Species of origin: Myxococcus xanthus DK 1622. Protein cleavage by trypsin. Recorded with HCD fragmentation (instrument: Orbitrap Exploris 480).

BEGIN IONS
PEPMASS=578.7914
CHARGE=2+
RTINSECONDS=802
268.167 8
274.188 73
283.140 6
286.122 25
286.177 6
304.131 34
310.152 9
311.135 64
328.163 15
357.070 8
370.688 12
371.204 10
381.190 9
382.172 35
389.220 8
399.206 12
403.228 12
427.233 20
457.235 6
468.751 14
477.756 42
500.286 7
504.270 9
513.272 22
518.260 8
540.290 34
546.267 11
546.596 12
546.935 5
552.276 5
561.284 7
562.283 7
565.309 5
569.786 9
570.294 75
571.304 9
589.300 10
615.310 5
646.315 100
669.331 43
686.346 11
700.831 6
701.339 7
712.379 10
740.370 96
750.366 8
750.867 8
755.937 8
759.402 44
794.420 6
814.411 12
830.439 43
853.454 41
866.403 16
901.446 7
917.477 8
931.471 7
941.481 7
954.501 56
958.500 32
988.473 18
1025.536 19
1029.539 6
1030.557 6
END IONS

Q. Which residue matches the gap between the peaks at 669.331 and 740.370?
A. The distance between the peaks is 71.039, which fits the residue mass of alanine (A), 71.037.

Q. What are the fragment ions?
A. y3 403.228, y4 540.290, y5 669.331, y6 740.370, y6++ 370.688, y7 853.454, y7++ 427.233, y8 954.501, y8++ 477.756, y9 1025.536, y9++ 513.272, b3 304.131, y8-H2O++ 468.751, y9-H2O++ 504.270, b3-H2O 286.122, b4-H2O 399.206, parent-H2O++ 569.786, int(ATL-H2O) 268.167, int(ATL) 286.177

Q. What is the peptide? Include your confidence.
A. MATLAEHVER - 0.99

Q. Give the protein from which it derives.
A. HTH-type transcriptional regulator (MXAN_3679, Q1D657), residues 157 to 166.

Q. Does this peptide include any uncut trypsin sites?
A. Missed cleavages: none.

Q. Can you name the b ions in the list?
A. b3.

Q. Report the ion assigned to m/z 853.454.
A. Assignment for m/z 853.454: y7, i.e. the last 7 residues (LAEHVER), charge 1+.